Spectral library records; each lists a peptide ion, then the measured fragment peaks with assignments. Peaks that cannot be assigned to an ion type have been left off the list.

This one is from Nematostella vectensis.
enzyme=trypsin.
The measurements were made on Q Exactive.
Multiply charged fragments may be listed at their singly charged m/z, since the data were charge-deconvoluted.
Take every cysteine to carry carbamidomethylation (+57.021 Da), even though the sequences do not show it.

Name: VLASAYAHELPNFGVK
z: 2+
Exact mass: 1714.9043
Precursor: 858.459
| M/Z | Relative | Annotation |
| :--- | :--- | :--- |
| 120.081 | 0.048 | imm F |
| 129.102 | 0.059 | y1-H2O |
| 130.086 | 0.035 | y1-NH3 |
| 147.113 | 0.086 | y1 |
| 185.165 | 0.124 | a2 |
| 212.102 | 0.041 | int(PN) |
| 213.160 | 0.138 | b2 |
| 262.118 | 0.029 | int(NF) |
| 284.197 | 0.037 | b3 |
| 303.203 | 0.054 | y3 |
| 353.217 | 0.037 | b4-H2O |
| 371.229 | 0.030 | b4 |
| 416.191 | 0.038 | int(PNFG) |
| 450.273 | 0.051 | y4 |
| 556.295 | 0.028 | y10²⁺ |
| 661.367 | 0.303 | y6 |
| 774.448 | 0.131 | y7 |
| 813.421 | 0.044 | b8 |
| 903.491 | 0.110 | y8 |
| 942.466 | 0.102 | b9 |
| 1040.550 | 0.264 | y9 |
| 1055.550 | 0.146 | b10 |
| 1111.588 | 0.156 | y10 |
| 1266.649 | 0.032 | b12 |
| 1274.653 | 0.153 | y11 |
| 1345.685 | 0.034 | y12 |
| 1432.719 | 0.161 | y13 |
| 1470.735 | 0.029 | b14 |
| 1503.757 | 0.229 | y14 |
| 1616.832 | 0.064 | y15 |
| 1715.909 | 1.000 | parent |
Match confidence: confident, 99%

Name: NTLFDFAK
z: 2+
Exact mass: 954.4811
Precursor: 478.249
| M/Z | Relative | Annotation |
| :--- | :--- | :--- |
| 74.061 | 0.120 | imm T |
| 84.081 | 0.220 | imm K-NH3 |
| 86.097 | 1.000 | imm L/I |
| 87.056 | 0.230 | a1 |
| 88.040 | 0.147 | imm D |
| 120.081 | 0.906 | imm F |
| 129.102 | 0.266 | y1-H2O |
| 130.086 | 0.117 | y1-NH3 |
| 147.113 | 0.242 | y1 |
| 187.144 | 0.234 | int(TL-CO) |
| 188.103 | 0.291 | a2 |
| 197.128 | 0.115 | int(TL-H2O) |
| 215.139 | 0.066 | int(TL) |
| 216.098 | 0.215 | b2 |
| 218.150 | 0.141 | y2 |
| 263.103 | 0.064 | int(FD) |
| 365.222 | 0.097 | y3 |
| 480.247 | 0.109 | y4 |
| 627.314 | 0.410 | y5 |
| 740.399 | 0.206 | y6 |
Match confidence: confident, 99%

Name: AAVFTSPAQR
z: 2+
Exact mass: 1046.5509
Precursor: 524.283
| M/Z | Relative | Annotation |
| :--- | :--- | :--- |
| 74.061 | 0.105 | imm T |
| 84.045 | 0.099 | imm Q-NH3 |
| 101.071 | 0.072 | imm Q |
| 115.087 | 0.212 | a2 |
| 120.081 | 0.351 | imm F |
| 143.081 | 0.461 | b2 |
| 175.119 | 0.147 | y1 |
| 185.092 | 0.078 | int(SP) |
| 219.149 | 0.264 | int(VF-CO) |
| 221.129 | 0.072 | int(FT-CO) |
| 242.150 | 0.555 | b3 |
| 247.144 | 0.139 | int(VF) |
| 249.123 | 0.082 | int(FT) |
| 454.241 | 0.055 | y4-NH3 |
| 471.267 | 0.446 | y4 |
| 540.290 | 0.065 | y5-H2O |
| 558.299 | 0.535 | y5 |
| 659.347 | 1.000 | y6 |
| 788.404 | 0.227 | y7-H2O |
| 806.414 | 0.857 | y7 |
| 887.470 | 0.182 | y8-H2O |
| 905.487 | 0.057 | y8 |
Match confidence: confident, 99%